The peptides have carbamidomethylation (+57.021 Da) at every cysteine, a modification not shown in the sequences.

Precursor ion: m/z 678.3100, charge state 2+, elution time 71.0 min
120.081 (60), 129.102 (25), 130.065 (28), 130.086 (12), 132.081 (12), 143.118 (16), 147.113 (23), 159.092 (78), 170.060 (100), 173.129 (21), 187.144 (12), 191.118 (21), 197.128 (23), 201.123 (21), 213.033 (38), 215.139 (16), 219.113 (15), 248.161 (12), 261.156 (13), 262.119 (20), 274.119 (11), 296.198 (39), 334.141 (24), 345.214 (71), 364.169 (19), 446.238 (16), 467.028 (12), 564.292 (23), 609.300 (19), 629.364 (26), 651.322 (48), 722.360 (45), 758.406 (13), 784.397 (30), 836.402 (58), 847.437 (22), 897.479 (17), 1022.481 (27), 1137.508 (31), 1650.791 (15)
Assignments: 159.09 Imm-W, 120.08 Imm-F, 836.40 y8, 651.32 y6, 722.36 y7, 1137.51 y10, 1022.48 y9, 334.14 b3, 564.29 y5, 191.12 a2, 219.11 b2
Sequences that fit: {"FADWNASGAFNR": "99%"}
Chemical formula: C61H82N18O18
Theoretical neutral mass: 1354.6054 Da
Bonds covered: 6 of 11
Protein match: Outer membrane protein NMB0088 (NCTC10529_00074, A0AAX2J1U1)
Protein's organism: Kingella kingae
Neutral mass: 1354.605 Da
Order taken from the database: F1-A2, G8-R12

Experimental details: The biological source of the sample is Kingella kingae PYKK081. Proteins were proteolysed with trypsin. Instrument for these spectra: Orbitrap Exploris 480.